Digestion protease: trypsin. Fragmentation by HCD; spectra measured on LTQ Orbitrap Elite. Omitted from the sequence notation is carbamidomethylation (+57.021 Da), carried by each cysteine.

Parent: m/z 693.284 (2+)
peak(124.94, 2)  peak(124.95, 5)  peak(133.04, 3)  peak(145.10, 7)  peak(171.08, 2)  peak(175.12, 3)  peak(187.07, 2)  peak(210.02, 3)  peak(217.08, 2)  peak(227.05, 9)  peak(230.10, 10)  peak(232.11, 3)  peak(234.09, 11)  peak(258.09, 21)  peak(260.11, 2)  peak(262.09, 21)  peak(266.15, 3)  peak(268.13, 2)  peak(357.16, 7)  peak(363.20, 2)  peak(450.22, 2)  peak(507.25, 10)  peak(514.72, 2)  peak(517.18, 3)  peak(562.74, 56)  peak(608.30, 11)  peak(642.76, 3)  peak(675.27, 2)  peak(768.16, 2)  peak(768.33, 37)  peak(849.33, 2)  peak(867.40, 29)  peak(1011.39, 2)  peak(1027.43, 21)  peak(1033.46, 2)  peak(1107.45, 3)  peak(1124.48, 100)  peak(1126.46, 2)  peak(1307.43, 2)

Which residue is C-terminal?
Arginine, written R.

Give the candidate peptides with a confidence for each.
TCPCVCTGSSTR
Match probability: 99%

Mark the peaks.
{"y10": 1124.48, "y10++": 562.74, "y7": 768.33, "y8": 867.40, "int CP": 258.09, "b2": 262.09, "y9": 1027.43, "a2": 234.09, "y6": 608.30, "y5": 507.25, "int CP-CO": 230.10, "int PCV": 357.16, "int CV-CO": 232.11, "y11++": 642.76, "y10-NH3": 1107.45, "y1": 175.12, "immonium C(cam)": 133.04, "int CV": 260.11, "y3": 363.20}